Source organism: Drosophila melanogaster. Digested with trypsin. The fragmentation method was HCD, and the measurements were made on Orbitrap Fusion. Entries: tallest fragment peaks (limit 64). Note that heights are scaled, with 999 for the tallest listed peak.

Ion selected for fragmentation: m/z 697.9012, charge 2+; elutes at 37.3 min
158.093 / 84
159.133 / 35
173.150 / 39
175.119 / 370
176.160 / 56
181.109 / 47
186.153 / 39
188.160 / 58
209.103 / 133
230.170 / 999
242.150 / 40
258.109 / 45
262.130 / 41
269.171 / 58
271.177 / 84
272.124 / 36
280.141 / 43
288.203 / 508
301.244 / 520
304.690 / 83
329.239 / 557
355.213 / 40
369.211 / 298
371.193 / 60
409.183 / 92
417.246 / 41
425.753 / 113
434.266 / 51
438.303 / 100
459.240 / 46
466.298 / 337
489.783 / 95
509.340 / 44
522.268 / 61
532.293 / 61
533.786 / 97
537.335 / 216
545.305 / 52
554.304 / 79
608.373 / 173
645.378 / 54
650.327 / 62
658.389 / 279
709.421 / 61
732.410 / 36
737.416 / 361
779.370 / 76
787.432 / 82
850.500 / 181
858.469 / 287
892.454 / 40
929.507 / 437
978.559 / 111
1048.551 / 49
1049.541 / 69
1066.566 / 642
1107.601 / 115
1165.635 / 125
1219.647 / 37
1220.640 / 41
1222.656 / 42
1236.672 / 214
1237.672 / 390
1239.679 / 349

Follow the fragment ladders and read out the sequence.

Precursor m/z = 697.9012, charge = 2+, neutral mass = 1393.788 Da.

The y series is read from the C-terminus and starts from water plus a proton (19.018):
y1 175.119: +156.101 = R
y2 288.203: +113.084 = L/I
y3 417.246: +129.043 = E
y4 545.305: +128.059 = Q
y5 658.389: +113.084 = L/I
y6 787.432: +129.043 = E
y7 858.469: +71.037 = A
y8 929.507: +71.038 = A
y9 1066.566: +137.059 = H
From the final y ion to the full peptide (MH+): 328.23 = V with the terminal +229.16

b series from the N-terminal end, starting value H+ (1.007):
b1 329.239: +328.232 = V with the terminal +229.16
b2 466.298: +137.059 = H
b3 537.335: +71.037 = A
b4 608.373: +71.038 = A
b5 737.416: +129.043 = E
b6 850.500: +113.084 = L/I
b7 978.559: +128.059 = Q
b8 1107.601: +129.042 = E
The whole peptide (MH+ - H2O) lies 269.18 above the last b ion, matching a gap that may be L/I + R (this step gives no order)

matched_peptide = [+229.1629]-VHAAELQELR; calculated_mass = 1393.788 Da. The mass differences alone cannot distinguish L from I.

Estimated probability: 0.99
Annotated peaks: y1 175.12, y2 288.20, y3 417.25, y4 545.31, y5 658.39, y6 787.43, y7 858.47, y8 929.51, y9 1066.57, y9²⁺ 533.79, b1 329.24, b2 466.30, b3 537.34, b4 608.37, b5 737.42, b5²⁺ 369.21, b6 850.50, b6²⁺ 425.75, b7 978.56, b7²⁺ 489.78, b8 1107.60, b8²⁺ 554.30, y1-NH3 158.09, y2-NH3 271.18, y9-H2O 1048.55, y9-NH3 1049.54, a1 301.24, a2 438.30, a3 509.34, a5 709.42, internal HA-CO 181.11, internal HA 209.10, internal LQ 242.15, internal QE 258.11, internal AAE 272.12, internal HAA 280.14, internal ELQ 371.19, internal HAAE 409.18, tag ion 230.17